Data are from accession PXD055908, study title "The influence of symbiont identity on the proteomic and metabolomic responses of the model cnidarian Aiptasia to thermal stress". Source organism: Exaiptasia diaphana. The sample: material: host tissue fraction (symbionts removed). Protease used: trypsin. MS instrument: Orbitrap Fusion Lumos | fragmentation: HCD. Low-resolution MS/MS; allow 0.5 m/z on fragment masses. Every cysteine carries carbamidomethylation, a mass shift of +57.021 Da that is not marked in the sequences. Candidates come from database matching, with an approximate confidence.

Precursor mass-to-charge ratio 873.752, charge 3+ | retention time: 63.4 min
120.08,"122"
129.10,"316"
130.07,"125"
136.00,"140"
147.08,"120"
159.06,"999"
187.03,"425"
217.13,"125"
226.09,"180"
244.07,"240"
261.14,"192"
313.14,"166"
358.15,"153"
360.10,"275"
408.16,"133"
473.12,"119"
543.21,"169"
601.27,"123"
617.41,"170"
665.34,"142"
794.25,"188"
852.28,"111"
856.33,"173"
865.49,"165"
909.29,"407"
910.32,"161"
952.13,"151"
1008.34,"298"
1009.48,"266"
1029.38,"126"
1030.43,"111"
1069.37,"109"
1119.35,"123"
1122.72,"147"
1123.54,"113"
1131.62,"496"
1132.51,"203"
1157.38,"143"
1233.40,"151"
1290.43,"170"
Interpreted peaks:
159.06,a2
1131.62,y19++
187.03,b2
909.29,y7
129.10,y1-H2O
1008.34,y8
244.07,b3
261.14,y2
794.25,y6
226.09,b3-H2O
856.33,b16++
617.41,y10++
1290.43,y11
910.32,y7 isotope
358.15,b4
952.13,y16++
1233.40,y10
665.34,b12++ or y5
408.16,y3
1119.35,y9-NH3
601.27,b11++
120.08,immonium F
147.08,y1
Match: SVGNPFDLKNEQGPQVDEEQFNK, probability 0.99
Modified residues: none
Theoretical neutral mass: 2618.2249 Da
Protein: aldehyde dehydrogenase (NAD(+)) (A0A913Y8K8)
Location: 354-376
Species: Exaiptasia diaphana
Neutral mass: 2618.234 Da